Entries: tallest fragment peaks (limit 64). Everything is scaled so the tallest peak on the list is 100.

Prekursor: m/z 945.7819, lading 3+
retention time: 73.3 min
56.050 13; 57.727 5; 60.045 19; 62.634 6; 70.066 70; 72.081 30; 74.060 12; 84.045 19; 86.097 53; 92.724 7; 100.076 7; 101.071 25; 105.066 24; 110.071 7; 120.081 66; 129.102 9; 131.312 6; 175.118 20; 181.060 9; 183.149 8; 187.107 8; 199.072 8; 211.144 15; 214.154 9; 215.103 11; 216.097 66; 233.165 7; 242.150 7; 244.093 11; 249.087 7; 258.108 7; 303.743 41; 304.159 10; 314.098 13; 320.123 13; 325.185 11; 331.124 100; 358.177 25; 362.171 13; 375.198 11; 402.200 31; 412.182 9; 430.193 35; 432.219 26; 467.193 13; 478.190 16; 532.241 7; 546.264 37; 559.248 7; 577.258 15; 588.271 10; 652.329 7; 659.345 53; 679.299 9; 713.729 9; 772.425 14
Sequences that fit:
- SQDVFFGDFPLM[+15.9949]TEQGTFIINGAER | highly likely, 90%
PTMs: oxidation on M12
Calculated mass: 2834.3221 Da
Precursor mass error: +0.6 ppm
Cleavages seen: 11 of 24
Source protein: DNA-directed RNA polymerase subunit beta (rpoB, A0A3F3HHE0)
Measured neutral mass: 2834.324 Da
Marked peaks: 175.118 (y1+), 304.159 (y2+), 375.198 (y3+), 432.219 (y4+), 546.264 (y5+), 659.345 (y6+), 772.425 (y7+), 216.097 (b2+), 331.124 (b3+), 430.193 (b4+), 577.258 (b5+), 199.072 (b2-NH3+), 314.098 (b3-NH3+), 412.182 (b4-H2O+), 559.248 (b5-H2O+), 60.045 (a1+), 402.200 (a4+), 183.149 (internal-PL-CO), 187.107 (internal-DV-CO), 211.144 (internal-PL), 215.103 (internal-DV), 244.093 (internal-QD), 249.087 (internal-M[+15.9949]T), 258.108 (internal-EQ), 320.123 (internal-FGD), 358.177 (internal-PLM[+15.9949]), 362.171 (internal-DVF), 467.193 (internal-FFGD), 588.271 (internal-PLM[+15.9949]TE), 70.066 (immonium P), 72.081 (immonium V), 74.060 (immonium T), 84.045 (immonium E-H2O), 86.097 (immonium L/I), 101.071 (immonium Q), 120.081 (immonium F)

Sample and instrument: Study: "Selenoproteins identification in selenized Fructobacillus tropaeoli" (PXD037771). The sample originates from Fructobacillus tropaeoli. The sample: strain: CRL 2034; material: cell-free extract; medium: MRSf; time: 24 h growth; extract: size-exclusion chromatography selenium peak fraction, trypsin digest. Digestion protease: trypsin. The spectra come from Q Exactive HF, and fragmentation was by HCD.